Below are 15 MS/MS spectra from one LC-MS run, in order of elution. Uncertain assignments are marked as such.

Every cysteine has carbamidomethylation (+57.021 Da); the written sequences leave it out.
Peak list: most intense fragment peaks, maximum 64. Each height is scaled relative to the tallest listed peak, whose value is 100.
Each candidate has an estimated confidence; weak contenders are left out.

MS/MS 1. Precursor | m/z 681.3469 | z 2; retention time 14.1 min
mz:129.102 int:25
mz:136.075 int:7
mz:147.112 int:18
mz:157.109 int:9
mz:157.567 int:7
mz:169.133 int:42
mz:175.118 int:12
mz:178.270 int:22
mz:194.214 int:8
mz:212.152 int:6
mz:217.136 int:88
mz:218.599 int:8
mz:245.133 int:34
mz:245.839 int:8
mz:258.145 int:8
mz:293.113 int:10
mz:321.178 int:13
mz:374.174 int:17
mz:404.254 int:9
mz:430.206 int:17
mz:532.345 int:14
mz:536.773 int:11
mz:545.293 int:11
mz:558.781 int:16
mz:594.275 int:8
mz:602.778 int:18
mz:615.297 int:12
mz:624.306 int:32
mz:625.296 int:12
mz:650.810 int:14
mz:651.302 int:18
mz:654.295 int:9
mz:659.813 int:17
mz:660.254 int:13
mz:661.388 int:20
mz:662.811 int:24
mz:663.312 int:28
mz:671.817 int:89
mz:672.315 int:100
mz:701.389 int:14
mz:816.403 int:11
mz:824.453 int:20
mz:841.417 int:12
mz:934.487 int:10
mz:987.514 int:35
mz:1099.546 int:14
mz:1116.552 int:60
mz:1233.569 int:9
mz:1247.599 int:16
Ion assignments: y1 +K at 147.112 | y3 +KE at 404.254 | y4 +K at 532.345 | y5 +E at 661.388 | y6 +Y at 824.453 | y7 +Y at 987.514 | y8 +E at 1116.552 | y8++ at 558.781 | y9 +M at 1247.599 | y9++ at 624.306 | b2 +IM at 245.133 | b3 +E at 374.174 | y1-H2O at 129.102 | y2-H2O at 258.145 | y8-NH3 at 1099.546 | y9-H2O++ at 615.297 | a2 at 217.136 | int(EY) at 293.113 | imm(Y) at 136.075
Call: IMEYYEKKEK isolated at M+1 (99%)

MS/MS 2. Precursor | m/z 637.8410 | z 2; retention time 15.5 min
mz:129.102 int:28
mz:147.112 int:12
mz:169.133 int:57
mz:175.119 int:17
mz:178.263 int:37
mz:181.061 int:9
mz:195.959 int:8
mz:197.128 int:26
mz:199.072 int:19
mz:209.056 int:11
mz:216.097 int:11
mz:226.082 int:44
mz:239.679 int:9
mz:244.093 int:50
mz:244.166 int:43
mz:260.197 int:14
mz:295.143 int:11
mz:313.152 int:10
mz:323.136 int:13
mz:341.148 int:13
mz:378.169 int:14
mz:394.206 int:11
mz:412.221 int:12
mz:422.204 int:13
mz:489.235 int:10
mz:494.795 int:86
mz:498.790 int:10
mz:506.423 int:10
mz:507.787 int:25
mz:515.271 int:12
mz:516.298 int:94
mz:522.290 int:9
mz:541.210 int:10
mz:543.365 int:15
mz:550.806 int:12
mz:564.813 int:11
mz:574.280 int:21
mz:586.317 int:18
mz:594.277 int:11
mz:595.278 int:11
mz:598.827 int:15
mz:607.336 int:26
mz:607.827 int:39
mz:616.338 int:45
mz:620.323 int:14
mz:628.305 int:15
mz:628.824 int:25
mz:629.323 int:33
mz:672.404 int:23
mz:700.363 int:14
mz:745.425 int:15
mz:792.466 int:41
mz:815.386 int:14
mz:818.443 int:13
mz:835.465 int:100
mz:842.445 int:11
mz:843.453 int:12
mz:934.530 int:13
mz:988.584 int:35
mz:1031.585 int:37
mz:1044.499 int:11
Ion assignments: y1 +K at 147.112 | y2 +P at 244.166 | y4 +K(carb)K at 543.365 | y5 +E at 672.404 | y6 +Y at 835.465 | y7 +V at 934.530 | y8 +P at 1031.585 | y8++ at 516.298 | b2 +EN at 244.093 | b3 +P at 341.148 | y1-H2O at 129.102 | y6-NH3 at 818.443 | y8-NH3++ at 507.787 | y9-NH3++ at 564.813 | b2-H2O at 226.082 | b3-H2O at 323.136 | b4-H2O at 422.204 | a2 at 216.097 | a3 at 313.152 | p-H2O++ at 628.824 | p-NH3++ at 629.323 | int(PV-CO) at 169.133 | int(PV) at 197.128 | int(PVYE) at 489.235
Call: ENPVYEK(carb)KPK (50%); ENPVYEKK(carb)PK (40%)

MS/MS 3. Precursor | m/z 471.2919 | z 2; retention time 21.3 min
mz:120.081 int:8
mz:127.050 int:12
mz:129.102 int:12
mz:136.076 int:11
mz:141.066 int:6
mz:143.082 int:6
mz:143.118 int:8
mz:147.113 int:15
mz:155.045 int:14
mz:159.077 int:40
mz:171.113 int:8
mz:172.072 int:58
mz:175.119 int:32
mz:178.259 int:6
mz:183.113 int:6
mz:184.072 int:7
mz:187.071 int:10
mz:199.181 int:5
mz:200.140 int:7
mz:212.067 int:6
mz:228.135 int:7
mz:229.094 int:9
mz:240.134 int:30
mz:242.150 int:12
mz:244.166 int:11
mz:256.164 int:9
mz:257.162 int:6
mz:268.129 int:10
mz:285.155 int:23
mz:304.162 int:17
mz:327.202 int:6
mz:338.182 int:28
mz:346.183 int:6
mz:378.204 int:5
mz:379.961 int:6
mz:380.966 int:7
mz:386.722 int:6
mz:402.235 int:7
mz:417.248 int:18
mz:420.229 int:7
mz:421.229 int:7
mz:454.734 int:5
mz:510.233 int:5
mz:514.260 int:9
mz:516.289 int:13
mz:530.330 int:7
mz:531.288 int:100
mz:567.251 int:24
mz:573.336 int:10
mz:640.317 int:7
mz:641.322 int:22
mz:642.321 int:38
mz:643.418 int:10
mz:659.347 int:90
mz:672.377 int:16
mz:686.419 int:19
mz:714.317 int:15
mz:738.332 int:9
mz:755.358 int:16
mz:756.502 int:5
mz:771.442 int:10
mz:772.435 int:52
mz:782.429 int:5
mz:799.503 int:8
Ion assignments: y1 +K at 147.113 | y2 +P at 244.166 | y4 +AS at 402.235 | y5 +K(carb) at 573.336 | y6 +L at 686.419 | y7 +I at 799.503 | b2 +AA at 143.082 | b3 +I at 256.164 | y1-H2O at 129.102
Call: AAILK(carb)ASPK (40%)

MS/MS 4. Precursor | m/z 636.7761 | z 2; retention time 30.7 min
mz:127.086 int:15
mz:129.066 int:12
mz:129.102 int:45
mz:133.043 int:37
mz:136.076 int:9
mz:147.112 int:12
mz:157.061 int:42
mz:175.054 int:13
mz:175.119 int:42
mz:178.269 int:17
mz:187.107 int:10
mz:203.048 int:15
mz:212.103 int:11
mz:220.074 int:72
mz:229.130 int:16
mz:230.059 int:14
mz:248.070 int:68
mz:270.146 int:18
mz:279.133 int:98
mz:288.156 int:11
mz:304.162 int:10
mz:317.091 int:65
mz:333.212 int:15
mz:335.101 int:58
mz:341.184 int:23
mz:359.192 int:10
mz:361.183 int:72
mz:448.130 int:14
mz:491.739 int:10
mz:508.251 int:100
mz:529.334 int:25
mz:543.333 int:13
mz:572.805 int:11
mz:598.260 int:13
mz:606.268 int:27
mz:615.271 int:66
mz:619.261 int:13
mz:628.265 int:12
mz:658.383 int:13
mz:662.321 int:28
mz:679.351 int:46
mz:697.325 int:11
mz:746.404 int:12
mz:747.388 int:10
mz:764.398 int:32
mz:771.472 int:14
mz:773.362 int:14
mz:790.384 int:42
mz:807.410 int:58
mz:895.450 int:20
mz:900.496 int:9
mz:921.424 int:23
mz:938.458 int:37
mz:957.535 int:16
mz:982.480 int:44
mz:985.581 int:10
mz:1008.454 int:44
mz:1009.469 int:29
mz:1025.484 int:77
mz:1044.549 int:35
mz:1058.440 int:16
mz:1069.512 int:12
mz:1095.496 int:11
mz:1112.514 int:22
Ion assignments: y1 +R at 175.119 | y2 +E at 304.162 | y3 +G at 361.183 | y4 +F at 508.251 | y5 +K(carb) at 679.351 | y6 +Q at 807.410 | y7 +M at 938.458 | y8 +S at 1025.484 | y9 +S at 1112.514 | b2 +CS at 248.070 | b3 +S at 335.101 | y5-NH3 at 662.321 | y6-NH3 at 790.384 | y7-NH3 at 921.424 | y8-NH3 at 1008.454 | y9-NH3 at 1095.496 | b2-H2O at 230.059 | b3-H2O at 317.091 | b4-H2O at 448.130 | a1 at 133.043 | a2 at 220.074 | p-NH3++ at 628.265
Call: CSSMQK(carb)FGER (90%)

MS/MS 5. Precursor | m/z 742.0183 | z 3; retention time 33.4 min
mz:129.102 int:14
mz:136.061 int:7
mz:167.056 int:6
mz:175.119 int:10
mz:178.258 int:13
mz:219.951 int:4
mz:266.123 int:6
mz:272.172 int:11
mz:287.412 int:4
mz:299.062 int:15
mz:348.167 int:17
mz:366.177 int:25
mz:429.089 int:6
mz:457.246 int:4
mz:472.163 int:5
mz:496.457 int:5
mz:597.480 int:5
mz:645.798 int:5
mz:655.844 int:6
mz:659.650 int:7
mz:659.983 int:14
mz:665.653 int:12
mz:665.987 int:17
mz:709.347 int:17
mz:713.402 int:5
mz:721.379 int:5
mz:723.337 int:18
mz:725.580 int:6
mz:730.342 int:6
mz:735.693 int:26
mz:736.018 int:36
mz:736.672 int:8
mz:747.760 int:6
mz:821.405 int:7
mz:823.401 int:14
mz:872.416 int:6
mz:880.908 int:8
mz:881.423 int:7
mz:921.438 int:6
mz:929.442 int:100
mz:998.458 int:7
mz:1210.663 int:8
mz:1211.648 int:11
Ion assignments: y1 +R at 175.119 | y7 at 821.405 | y12++ at 709.347 | y14++ +ID at 823.401 | y15++ +D at 880.908 | y16++ +P at 929.442 | y17+++ +H at 665.653 | b3 +EVH at 366.177 | b3-H2O at 348.167 | p-NH3+++ at 736.018 | y17+++ M+1 at 665.987
Call: EVHPDIDSERHSPSFSVER isolated at M+1 (90%)

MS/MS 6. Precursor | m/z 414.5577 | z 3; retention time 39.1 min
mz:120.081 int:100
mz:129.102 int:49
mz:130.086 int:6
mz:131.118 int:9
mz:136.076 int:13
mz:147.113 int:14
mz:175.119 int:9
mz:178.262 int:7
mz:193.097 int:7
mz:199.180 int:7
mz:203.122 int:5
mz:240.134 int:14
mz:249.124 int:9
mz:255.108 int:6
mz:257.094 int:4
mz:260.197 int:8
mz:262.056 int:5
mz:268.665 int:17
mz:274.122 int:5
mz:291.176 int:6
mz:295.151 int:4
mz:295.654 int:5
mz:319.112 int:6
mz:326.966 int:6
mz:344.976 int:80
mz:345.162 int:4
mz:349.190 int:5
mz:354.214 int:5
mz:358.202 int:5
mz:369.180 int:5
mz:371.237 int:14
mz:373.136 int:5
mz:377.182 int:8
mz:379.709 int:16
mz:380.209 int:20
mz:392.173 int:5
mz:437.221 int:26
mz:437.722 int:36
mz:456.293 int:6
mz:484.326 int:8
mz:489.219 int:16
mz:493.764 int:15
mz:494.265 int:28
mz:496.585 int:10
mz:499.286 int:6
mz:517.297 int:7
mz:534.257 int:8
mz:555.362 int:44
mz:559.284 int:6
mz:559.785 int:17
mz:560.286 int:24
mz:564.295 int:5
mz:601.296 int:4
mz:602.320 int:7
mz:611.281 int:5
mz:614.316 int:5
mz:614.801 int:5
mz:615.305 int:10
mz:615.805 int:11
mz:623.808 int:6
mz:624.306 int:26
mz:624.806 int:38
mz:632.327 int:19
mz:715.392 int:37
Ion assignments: y1 +K at 147.113 | y2 +L at 260.197 | y4 +EQ at 517.297 | y5 +D at 632.327 | y9++ at 564.295 | y1-H2O at 129.102 | y1-NH3 at 130.086 | y4-H2O at 499.286 | y5-H2O at 614.316 | y5-NH3 at 615.305 | int(DEQ) at 373.136 | imm(F) at 120.081 | imm(Y) at 136.076
Call: IKGYFDEQLK isolated at M+1 (90%)

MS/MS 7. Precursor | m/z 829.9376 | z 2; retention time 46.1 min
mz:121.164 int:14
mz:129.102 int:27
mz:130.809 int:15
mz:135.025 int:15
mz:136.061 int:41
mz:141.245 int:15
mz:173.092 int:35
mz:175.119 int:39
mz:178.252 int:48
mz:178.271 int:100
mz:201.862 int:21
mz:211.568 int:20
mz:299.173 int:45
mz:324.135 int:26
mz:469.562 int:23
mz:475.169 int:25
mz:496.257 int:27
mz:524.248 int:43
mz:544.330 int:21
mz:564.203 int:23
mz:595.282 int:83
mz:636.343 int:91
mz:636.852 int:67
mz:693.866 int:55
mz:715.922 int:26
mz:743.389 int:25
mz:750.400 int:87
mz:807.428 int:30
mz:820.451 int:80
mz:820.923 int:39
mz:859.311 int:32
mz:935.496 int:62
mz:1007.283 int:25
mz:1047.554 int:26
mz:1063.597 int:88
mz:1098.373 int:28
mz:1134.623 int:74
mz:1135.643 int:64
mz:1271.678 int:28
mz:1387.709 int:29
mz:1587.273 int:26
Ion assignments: y1 +R at 175.119 | y4 +QQL at 544.330 | y7 +DYI at 935.496 | y8 +K at 1063.597 | y9 +A at 1134.623 | y10 +H at 1271.678 | y10++ at 636.343 | y11++ +D at 693.866 | y12++ +V at 743.389 | b2 +TA at 173.092 | b5 +VDH at 524.248 | b6 +A at 595.282 | p-NH3++ at 820.923
Call: TAVDHAKDYIQQLR isolated at M+1 (99%)

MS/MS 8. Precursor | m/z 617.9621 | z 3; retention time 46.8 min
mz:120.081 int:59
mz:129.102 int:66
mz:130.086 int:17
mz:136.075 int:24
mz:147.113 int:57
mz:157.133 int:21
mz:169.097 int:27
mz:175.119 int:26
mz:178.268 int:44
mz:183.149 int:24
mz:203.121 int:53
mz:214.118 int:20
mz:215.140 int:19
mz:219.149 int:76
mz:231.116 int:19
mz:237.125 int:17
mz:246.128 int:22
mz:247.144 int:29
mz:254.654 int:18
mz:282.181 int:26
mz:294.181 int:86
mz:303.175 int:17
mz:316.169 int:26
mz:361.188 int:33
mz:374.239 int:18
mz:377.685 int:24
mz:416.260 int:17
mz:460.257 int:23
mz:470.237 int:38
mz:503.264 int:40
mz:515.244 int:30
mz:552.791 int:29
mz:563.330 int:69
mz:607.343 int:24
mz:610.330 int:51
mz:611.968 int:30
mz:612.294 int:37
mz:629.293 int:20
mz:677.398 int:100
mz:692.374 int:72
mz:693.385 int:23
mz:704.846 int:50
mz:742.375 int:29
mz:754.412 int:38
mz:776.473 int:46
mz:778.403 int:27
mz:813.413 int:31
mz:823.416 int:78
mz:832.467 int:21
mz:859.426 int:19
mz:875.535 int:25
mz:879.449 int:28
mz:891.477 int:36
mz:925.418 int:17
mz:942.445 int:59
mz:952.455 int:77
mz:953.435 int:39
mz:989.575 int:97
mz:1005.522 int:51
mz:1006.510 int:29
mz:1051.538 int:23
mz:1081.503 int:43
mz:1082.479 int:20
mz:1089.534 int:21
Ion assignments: y1 +R at 175.119 | y2 +Q at 303.175 | y3 +I at 416.260 | y4 +F at 563.330 | y5 +E at 692.374 | y6 +M at 823.416 | y7 +E at 952.455 | y8 +E at 1081.503 | b8++ at 515.244 | b6-NH3++ at 377.685 | p-H2O+++ at 611.968 | p-NH3+++ at 612.294 | imm(F) at 120.081
Call: (carb)-RKPMSQEEMEFIQR (45%); RK(carb)PMSQEEMEFIQR (5%)

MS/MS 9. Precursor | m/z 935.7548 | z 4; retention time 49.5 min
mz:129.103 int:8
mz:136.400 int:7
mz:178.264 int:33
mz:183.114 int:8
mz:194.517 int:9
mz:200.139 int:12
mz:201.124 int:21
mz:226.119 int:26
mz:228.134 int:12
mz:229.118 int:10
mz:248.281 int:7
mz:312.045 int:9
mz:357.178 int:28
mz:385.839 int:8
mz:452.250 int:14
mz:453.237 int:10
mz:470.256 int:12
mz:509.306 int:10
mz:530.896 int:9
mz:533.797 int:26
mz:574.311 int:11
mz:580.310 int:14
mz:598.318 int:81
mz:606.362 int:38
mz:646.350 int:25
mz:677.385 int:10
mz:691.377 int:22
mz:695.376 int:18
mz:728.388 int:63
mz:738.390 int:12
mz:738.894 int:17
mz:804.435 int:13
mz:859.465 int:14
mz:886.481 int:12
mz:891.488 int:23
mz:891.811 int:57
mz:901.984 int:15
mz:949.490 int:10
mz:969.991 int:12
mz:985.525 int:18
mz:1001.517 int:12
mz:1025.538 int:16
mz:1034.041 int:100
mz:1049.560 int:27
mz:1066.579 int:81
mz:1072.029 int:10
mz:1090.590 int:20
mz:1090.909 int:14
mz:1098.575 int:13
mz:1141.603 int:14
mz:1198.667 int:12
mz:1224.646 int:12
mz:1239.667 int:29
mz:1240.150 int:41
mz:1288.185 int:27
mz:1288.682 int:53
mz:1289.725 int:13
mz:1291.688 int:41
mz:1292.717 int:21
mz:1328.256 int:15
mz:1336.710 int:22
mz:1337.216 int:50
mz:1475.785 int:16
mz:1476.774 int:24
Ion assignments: y6 at 728.388 | y9 +PQI at 1066.579 | y9++ at 533.797 | y11 +PQ at 1291.688 | y11++ at 646.350 | y13 +PS at 1475.785 | y13++ at 738.390 | y18++ at 985.525 | y19++ +P at 1034.041 | y21++ +SK at 1141.603 | y23++ +PV at 1239.667 | y24++ +P at 1288.185 | y25++ +P at 1336.710 | y25+++ at 891.488 | y31+++ at 1090.590 | b2 +QV at 228.134 | b3 +E at 357.178 | b4 +I at 470.256 | b24++ at 1224.646 | b26++ +PQ at 1337.216 | b26+++ at 891.811 | y1-H2O at 129.103 | y19-NH3++ at 1025.538 | b4-H2O at 452.250 | b4-NH3 at 453.237 | b6-H2O at 677.385 | b10-H2O at 1049.560 | b11-NH3++ at 574.311 | a2 at 200.139 | int(VE-CO) at 201.124 | int(QP) at 226.119 | int(VE) at 229.118 | int(PPVSK) at 509.306 | int(PKDVSA) at 598.318 | int(PPPVSK) at 606.362 | y13++ M+1 at 738.894 | y24++ M+1 at 1288.682
Call: QVEIPKDVSAPPPVSKPPAPTQPSPQPQIPCPARK isolated at M+1 (90%)

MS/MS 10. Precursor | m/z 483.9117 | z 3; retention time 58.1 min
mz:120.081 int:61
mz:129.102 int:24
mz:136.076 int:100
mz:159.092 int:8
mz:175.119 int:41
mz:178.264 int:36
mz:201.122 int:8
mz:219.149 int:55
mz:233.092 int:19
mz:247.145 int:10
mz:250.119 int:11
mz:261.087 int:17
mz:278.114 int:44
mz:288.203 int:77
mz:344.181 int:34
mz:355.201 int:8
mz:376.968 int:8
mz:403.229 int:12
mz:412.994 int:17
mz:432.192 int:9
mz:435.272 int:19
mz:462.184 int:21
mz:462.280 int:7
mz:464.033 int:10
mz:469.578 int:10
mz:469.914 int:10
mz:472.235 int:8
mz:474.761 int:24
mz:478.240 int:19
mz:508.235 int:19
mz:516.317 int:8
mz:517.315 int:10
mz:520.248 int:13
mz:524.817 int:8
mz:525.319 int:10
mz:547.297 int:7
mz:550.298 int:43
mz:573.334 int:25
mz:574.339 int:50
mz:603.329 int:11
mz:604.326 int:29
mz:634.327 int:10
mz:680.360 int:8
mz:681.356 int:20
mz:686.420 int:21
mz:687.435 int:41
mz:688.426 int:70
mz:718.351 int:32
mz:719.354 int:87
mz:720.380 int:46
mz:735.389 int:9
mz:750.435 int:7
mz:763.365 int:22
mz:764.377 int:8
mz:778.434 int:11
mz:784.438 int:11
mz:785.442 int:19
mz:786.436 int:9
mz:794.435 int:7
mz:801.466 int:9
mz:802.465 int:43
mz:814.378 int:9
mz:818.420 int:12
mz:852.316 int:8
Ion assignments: y1 +R at 175.119 | y3 +IF at 435.272 | y4 +D at 550.298 | y5++ +H at 344.181 | b4 at 547.297 | b5 +S at 634.327 | b6 +E at 763.365 | b8++ +HD at 508.235 | p-NH3+++ at 478.240 | imm(F) at 120.081
Call: (carb)-RIFSSEHDIFR (50%)

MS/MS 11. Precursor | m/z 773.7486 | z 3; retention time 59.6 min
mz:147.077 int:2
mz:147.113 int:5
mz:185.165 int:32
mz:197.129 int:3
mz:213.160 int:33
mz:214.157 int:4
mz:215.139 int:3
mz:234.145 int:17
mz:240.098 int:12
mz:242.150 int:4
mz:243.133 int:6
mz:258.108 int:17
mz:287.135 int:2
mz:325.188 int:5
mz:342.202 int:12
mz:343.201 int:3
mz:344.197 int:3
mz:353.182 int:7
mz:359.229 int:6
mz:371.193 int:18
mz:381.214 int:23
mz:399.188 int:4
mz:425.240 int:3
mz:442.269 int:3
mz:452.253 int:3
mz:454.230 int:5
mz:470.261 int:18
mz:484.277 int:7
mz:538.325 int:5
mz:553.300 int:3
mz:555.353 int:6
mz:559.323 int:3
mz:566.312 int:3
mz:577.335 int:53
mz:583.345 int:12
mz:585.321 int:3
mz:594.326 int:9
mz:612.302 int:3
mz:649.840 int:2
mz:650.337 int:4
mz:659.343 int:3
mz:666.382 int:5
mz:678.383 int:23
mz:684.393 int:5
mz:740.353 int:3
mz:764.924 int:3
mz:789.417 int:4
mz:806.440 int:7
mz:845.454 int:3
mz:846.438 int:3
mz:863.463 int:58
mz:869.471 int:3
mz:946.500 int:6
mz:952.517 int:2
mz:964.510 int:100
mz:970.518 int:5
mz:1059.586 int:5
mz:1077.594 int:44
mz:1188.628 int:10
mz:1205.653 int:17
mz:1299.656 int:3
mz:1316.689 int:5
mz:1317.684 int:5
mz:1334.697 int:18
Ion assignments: y1 +K at 147.113 | y11++ at 566.312 | b8 at 845.454 | b9 +T at 946.500 | b10 +L at 1059.586 | b11 +Q(deam) at 1188.628 | b12-H2O at 1317.684
Call: ISFVNNVATLQ(deam)FAKVEPANAGK (25%)

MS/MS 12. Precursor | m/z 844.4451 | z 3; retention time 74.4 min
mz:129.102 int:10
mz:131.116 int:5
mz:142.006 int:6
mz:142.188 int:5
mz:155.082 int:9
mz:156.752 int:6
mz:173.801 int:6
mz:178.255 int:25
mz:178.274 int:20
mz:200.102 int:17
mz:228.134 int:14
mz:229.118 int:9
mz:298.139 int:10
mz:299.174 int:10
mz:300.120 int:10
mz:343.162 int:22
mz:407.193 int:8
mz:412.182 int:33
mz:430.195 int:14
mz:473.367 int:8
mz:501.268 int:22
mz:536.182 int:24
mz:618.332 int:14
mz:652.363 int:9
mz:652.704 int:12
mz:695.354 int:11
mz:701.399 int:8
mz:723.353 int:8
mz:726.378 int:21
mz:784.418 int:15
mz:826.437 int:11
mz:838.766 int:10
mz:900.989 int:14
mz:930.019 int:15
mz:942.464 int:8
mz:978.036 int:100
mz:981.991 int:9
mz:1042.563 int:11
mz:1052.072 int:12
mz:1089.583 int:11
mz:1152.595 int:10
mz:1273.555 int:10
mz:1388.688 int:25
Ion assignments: y9 at 1042.563 | y15++ at 900.989 | y17++ +PG at 978.036 | y20++ +DSF at 1152.595 | b2 +(carb)-AL at 228.134 | b3 +D at 343.162 | b4 +S at 430.195 | y1-H2O at 129.102 | b4-H2O at 412.182 | b17-H2O++ at 942.464 | p-NH3+++ at 838.766
Call: (carb)-ALDSFPGPPKHWLFGHALEIQK (35%)

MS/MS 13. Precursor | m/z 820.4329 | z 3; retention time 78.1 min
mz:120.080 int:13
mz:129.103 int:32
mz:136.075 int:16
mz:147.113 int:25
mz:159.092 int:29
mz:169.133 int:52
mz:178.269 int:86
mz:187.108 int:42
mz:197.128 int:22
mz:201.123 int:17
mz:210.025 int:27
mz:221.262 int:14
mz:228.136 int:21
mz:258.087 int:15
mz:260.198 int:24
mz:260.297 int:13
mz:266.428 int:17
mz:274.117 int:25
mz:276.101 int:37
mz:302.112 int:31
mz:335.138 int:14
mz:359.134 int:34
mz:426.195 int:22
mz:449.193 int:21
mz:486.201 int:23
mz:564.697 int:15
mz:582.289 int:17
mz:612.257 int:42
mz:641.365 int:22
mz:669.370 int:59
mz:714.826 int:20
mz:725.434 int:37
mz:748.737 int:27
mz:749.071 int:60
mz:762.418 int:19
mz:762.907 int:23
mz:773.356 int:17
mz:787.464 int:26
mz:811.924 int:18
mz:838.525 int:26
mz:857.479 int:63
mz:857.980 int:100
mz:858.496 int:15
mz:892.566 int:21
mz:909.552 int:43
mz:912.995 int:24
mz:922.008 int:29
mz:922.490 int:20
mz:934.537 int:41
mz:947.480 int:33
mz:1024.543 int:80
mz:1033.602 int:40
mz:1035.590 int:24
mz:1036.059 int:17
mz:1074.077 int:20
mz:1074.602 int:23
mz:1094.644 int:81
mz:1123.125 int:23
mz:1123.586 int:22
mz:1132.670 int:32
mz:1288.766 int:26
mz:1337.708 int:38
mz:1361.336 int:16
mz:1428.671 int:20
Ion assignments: y1 +K at 147.113 | y2 +I at 260.198 | y7 at 787.464 | y8 +F at 934.537 | y9 +V at 1033.602 | y10 +V at 1132.670 | y12 +GV at 1288.766 | y16++ at 857.479 | y17++ +E at 922.008 | y19++ +N(deam)L at 1036.059 | b3 +GMS at 276.101 | y1-H2O at 129.103 | y17-H2O++ at 912.995 | b3-H2O at 258.087 | b5-H2O at 486.201 | int(PDNV) at 426.195 | int(PDNVGV) at 582.289 | imm(F) at 120.080 | y16++ M+1 at 857.980
Call: GMSLN(deam)LEPDNVGVVVFGNDKLIK (55%); GMSLNLEPDN(deam)VGVVVFGNDKLIK (35%)

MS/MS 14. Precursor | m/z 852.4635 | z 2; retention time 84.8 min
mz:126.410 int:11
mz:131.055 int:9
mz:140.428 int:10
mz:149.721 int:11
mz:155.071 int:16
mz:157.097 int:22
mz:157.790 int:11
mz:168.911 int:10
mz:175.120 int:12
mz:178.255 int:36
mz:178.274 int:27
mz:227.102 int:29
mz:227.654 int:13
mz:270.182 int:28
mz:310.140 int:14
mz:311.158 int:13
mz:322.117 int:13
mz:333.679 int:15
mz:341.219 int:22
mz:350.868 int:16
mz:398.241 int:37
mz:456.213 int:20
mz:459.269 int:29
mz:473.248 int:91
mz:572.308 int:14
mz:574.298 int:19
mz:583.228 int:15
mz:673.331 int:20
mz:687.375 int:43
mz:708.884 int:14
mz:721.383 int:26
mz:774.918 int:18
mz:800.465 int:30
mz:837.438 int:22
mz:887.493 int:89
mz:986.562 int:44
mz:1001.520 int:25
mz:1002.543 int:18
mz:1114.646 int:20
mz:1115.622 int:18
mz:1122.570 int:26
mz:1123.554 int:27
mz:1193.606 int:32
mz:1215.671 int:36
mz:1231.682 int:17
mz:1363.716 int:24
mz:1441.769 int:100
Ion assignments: y1 +R at 175.120 | y4 +PNS at 473.248 | y8 at 837.438 | y11 +DGL at 1122.570 | y12 +A at 1193.606 | y14 +GL at 1363.716 | b1 +(carb)-L at 157.097 | b2 +L at 270.182 | b3 +A at 341.219 | b4 +G at 398.241 | b13 at 1231.682
Call: (carb)-LLAGLADGLGHAVPNSR (90%)

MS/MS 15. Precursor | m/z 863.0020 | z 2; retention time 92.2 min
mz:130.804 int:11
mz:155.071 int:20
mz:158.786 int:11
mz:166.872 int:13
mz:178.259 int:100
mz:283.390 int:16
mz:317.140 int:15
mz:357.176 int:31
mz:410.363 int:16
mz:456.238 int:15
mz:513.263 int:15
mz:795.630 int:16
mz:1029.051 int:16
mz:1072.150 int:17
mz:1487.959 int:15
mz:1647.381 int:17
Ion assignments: -
Call: no reliable match

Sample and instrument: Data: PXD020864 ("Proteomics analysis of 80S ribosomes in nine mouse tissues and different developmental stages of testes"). The sample under study is from Mus musculus. The study profiles the protein composition of 80S monosomes purified from nine adult mouse tissues to look for tissue-specific ribosome heterogeneity. It also profiles testes at 1, 2, 3 and 4 weeks after birth to follow ribosome composition during testis development. Conditions of this sample: material: kidney; time: adult; extract: 80S ribosome (monosome) proteins. Proteins were subjected to digestion with trypsin. Tandem mass spectra were obtained on Orbitrap Fusion Lumos by means of HCD fragmentation.